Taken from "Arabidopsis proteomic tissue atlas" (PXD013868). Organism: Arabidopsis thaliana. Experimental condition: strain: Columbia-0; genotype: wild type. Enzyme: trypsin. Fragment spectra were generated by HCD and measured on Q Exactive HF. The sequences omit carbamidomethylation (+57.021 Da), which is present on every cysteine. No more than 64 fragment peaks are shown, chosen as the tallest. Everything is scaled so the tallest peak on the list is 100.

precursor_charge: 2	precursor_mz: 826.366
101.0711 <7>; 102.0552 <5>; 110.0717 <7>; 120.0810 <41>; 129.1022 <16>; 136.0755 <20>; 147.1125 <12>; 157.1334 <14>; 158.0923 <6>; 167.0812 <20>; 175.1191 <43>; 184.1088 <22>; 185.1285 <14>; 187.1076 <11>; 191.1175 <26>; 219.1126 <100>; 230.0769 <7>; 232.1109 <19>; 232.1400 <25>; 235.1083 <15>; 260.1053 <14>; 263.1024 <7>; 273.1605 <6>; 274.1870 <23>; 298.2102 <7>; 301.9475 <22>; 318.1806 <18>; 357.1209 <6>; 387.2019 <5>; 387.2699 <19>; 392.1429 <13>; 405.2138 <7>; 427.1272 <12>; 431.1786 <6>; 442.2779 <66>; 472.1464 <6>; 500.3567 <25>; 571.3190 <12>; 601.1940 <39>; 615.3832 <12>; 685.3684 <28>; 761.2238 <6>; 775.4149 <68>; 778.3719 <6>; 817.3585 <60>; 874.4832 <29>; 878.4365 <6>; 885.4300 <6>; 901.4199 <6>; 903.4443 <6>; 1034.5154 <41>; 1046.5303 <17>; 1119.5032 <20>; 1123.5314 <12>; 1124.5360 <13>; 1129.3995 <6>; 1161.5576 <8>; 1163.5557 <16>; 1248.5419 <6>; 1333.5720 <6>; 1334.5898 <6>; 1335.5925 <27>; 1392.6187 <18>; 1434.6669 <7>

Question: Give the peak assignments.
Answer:
* 101.07 = a1
* 102.06 = immonium E
* 158.09 = y1-17
* 175.12 = y1
* 232.11 = a2
* 260.11 = b2
* 274.19 = y2
* 357.12 = b3-18
* 387.27 = y3
* 472.15 = b4-17
* 500.36 = y4
* 601.19 = b5-17
* 615.38 = y5
* 761.22 = b6-17
* 775.41 = y6
* 817.36 = precursor-18(2+)
* 874.48 = y7
* 1034.52 = y8
* 1163.56 = y9
* 1392.62 = y11

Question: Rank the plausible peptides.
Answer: QMDNECVCDLLVR - confident

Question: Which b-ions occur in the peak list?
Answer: b2.